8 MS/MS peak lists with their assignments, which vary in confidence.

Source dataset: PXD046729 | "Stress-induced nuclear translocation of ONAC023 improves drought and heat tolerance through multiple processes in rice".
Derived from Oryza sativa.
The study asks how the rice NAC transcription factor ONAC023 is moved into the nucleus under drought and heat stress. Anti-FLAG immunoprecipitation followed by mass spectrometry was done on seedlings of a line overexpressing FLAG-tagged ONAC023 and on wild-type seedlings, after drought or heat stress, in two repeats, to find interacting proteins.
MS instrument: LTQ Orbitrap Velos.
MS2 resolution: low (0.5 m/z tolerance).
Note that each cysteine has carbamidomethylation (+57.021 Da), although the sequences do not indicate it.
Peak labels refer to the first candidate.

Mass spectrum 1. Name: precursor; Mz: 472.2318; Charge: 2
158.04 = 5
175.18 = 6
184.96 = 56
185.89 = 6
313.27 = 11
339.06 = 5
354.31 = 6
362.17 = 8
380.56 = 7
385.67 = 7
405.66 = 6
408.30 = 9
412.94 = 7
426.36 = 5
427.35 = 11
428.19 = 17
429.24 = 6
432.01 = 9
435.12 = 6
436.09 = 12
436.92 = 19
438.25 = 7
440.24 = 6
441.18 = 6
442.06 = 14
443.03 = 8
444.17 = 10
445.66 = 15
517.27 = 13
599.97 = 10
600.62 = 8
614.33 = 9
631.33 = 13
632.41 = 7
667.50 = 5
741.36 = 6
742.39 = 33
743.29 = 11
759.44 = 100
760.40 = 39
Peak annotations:
ion	m/z
y1-NH3+	158.04
y1+	175.18
b2+	184.96
b3+	313.27
b4-H2O+	426.36
b4-NH3+	427.35
y7++	436.92
b4+	444.17
y5-NH3+	614.33
y5+	631.33
y6-NH3+	742.39
y6-NH3+ M+1	743.29
y6+	759.44
y6+ M+1	760.40
Match: AIKMAS[Phospho]SR
Conf.: low
Also possible: AIKMASS[Phospho]R (low)
The peaks do not settle the modification site.

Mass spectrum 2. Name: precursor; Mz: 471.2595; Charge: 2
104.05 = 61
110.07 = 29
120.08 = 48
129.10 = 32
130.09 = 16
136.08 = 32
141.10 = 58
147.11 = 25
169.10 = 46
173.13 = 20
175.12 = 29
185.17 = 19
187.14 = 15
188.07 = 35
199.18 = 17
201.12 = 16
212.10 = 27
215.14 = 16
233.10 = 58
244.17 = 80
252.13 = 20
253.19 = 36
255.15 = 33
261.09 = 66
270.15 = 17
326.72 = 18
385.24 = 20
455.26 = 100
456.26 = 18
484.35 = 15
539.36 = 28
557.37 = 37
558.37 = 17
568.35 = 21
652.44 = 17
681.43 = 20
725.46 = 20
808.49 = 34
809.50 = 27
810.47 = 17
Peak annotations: no assignments
Match: no reliable match

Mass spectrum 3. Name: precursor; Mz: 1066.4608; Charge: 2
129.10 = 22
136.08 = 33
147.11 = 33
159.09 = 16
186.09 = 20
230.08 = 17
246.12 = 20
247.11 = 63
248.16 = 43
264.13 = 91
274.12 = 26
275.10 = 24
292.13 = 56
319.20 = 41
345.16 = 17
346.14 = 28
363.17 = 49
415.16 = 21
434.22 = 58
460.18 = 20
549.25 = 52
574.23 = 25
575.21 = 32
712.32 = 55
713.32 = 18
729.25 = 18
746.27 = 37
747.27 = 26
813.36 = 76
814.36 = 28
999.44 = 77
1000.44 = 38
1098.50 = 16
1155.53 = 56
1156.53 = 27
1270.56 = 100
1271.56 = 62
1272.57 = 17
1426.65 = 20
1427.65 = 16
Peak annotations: no assignments
Match: no reliable match

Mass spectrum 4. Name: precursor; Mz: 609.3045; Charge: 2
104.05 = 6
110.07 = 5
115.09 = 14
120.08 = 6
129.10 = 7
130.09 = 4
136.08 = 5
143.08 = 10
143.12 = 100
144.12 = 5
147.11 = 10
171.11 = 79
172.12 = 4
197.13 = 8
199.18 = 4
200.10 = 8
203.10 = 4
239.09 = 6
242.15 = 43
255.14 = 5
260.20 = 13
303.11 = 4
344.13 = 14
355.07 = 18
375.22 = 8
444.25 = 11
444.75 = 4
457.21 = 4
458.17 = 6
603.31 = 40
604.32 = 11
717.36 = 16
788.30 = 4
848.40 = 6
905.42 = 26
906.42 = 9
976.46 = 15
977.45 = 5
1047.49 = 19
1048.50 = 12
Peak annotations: no assignments
Match: no peptide assigned

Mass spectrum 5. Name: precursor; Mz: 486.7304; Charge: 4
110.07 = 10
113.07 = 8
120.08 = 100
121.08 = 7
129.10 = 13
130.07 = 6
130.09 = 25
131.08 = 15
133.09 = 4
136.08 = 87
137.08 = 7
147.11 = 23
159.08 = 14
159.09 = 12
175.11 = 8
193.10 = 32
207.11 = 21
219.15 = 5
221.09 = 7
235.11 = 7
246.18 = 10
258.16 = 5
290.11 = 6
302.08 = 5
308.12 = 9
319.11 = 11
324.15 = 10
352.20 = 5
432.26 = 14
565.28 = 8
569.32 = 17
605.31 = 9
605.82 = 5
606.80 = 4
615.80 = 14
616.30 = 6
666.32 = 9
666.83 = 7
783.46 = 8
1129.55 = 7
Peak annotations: no assignments
Match: none found

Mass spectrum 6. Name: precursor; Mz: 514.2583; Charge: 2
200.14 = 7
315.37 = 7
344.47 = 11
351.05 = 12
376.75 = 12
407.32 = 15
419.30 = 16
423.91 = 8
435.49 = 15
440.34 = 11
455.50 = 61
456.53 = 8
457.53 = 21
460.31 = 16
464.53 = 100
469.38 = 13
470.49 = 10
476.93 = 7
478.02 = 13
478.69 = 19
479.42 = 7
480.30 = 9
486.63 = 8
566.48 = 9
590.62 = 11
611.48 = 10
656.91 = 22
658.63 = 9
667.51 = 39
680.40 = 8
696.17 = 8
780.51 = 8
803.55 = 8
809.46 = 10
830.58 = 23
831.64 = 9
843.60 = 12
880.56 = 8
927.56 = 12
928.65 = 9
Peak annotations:
ion	m/z
b3+	344.47
y3+	455.50
y3+ M+1	456.53
y4-H3PO4+	486.63
y4-H2O+	566.48
y6+	830.58
y6+ M+1	831.64
y7+	927.56
y7+ M+1	928.65
Match: VPFVET[Phospho]VR picked at isotope +1
Conf.: fairly high
Also possible: none
Intensity explained: 24%
Backbone bonds with an ion: 4 of 7

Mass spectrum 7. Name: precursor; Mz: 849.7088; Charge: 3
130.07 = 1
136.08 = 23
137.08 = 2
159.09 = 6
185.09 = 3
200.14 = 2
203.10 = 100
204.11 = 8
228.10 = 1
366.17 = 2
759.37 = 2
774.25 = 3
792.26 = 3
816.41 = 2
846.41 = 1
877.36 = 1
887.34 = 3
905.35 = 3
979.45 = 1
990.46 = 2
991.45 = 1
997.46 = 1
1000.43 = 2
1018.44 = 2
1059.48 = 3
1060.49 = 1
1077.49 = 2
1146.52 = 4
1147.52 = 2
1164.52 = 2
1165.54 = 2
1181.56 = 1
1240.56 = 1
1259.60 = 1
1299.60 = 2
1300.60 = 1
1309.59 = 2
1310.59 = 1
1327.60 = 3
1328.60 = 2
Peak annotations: no assignments
Match: unidentified

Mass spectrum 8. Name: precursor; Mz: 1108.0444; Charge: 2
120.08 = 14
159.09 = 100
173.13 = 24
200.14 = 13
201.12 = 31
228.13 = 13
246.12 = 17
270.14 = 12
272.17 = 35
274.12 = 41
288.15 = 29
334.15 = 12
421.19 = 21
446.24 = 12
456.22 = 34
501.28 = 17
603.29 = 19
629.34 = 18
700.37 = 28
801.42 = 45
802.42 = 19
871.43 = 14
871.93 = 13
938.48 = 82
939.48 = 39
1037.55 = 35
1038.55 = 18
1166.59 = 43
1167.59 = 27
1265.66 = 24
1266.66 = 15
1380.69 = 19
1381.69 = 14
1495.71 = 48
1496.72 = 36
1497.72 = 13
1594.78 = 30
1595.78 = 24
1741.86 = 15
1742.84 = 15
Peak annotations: no assignments
Match: no confident match